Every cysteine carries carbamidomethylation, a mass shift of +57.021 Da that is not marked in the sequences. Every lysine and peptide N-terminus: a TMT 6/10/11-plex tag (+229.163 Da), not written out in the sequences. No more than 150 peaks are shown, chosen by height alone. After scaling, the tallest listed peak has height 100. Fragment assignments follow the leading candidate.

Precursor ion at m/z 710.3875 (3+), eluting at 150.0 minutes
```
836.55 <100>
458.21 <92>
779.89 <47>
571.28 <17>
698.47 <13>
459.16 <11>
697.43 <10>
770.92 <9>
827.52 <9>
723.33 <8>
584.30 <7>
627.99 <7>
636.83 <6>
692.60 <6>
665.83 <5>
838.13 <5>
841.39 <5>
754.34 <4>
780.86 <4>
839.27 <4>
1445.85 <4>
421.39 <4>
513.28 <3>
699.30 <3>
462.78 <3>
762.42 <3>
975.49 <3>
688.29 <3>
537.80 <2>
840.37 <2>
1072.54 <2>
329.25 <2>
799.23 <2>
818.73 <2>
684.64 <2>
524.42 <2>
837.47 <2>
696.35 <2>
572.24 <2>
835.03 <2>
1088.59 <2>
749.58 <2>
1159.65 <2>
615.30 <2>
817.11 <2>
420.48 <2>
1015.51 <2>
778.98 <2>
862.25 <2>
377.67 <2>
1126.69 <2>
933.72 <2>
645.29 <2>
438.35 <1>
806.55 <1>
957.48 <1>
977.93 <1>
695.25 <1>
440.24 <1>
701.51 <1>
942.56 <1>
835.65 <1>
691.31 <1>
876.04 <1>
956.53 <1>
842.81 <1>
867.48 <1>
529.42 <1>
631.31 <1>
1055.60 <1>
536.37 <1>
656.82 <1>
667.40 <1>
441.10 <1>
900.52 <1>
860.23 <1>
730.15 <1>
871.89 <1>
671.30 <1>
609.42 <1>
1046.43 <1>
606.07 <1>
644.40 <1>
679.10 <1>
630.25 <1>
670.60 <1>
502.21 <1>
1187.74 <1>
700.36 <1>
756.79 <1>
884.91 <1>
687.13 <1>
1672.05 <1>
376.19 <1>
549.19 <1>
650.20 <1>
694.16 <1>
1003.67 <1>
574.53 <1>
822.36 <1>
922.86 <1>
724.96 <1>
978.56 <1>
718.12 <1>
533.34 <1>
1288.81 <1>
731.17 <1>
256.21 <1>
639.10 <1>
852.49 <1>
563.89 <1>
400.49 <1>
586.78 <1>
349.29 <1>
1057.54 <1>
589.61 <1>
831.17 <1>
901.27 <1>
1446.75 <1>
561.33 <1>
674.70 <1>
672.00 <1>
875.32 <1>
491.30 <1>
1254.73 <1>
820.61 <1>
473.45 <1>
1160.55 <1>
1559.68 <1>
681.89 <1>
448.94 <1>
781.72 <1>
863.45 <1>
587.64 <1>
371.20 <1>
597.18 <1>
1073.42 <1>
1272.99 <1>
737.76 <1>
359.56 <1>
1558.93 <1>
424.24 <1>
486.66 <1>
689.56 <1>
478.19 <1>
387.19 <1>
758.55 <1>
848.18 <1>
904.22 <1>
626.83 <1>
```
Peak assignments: 458.21 y3, 571.28 y4, 1072.54 y9, 688.29 y12^2+, 329.25 b1, 513.28 b3, 584.30 b4, 697.43 b5, 754.34 b6, 841.39 b7, 421.39 b7^2+, 665.83 b12^2+, 1445.85 b13, 723.33 b13^2+, 779.89 b14^2+, 836.55 b15^2+, 770.92 b14-H2O^2+, 827.52 b15-H2O^2+, 459.16 y3 isotope, 572.24 y4 isotope, 1073.42 y9 isotope, 1446.75 b13 isotope
First choice: VALALGSTDGDTDLLPWR
Assignment confidence: 99%
Lower-ranked matches: nothing close
Modifications: only the fixed ones; Chemical formula: C92[13C]4H154N23[15N]O30; Intensity explained: 65%; Bonds covered: 11 of 17; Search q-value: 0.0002; Observed mass: 2128.141 Da; Residues whose order the peaks leave open: A2-L3, T8-D9, G10-T12, P16-R18

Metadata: Taxonomy: Paratrimastix pyriformis. Experimental condition: material: cells; tmt channels: differential centrifugation subcellular fractions (LOPIT). For digestion, trypsin was used. Recorded with CID fragmentation (instrument: Orbitrap Fusion). Expect fragment mass errors of up to 0.5 m/z.